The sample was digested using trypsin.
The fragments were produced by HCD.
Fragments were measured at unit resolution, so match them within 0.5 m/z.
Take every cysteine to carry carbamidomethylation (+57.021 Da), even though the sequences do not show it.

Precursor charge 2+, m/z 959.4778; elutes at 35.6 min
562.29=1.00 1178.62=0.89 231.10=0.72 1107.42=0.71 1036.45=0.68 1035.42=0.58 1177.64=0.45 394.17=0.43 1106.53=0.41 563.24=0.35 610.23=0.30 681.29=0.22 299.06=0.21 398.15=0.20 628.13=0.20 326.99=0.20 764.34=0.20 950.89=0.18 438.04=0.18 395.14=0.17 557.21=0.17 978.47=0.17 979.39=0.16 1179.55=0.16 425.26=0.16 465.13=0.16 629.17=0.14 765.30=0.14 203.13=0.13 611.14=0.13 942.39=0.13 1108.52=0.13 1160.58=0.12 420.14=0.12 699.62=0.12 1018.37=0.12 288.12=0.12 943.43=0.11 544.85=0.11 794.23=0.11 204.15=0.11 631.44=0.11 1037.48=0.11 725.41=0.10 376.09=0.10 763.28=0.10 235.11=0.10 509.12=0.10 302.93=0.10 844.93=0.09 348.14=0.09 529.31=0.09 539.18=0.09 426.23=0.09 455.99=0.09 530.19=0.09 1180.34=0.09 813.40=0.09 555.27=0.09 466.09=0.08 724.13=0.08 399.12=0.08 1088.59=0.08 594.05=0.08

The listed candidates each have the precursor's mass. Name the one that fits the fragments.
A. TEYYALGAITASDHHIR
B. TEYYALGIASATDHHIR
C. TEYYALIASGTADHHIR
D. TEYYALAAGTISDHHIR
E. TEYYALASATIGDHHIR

D; TEYYALAAGTISDHHIR.

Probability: 0.99
Annotation: {"y2": 288.12, "y3": 425.26, "y4": 562.29, "y6": 764.34, "y8": 978.47, "y9": 1035.42, "y10": 1106.53, "y11": 1177.64, "b2": 231.10, "b3": 394.17, "b4": 557.21, "b5": 628.13, "y11-NH3": 1160.58, "b3-H2O": 376.09, "b4-H2O": 539.18, "b5-H2O": 610.23, "a2": 203.13, "y4 isotope": 563.24, "b5-H2O isotope": 611.14}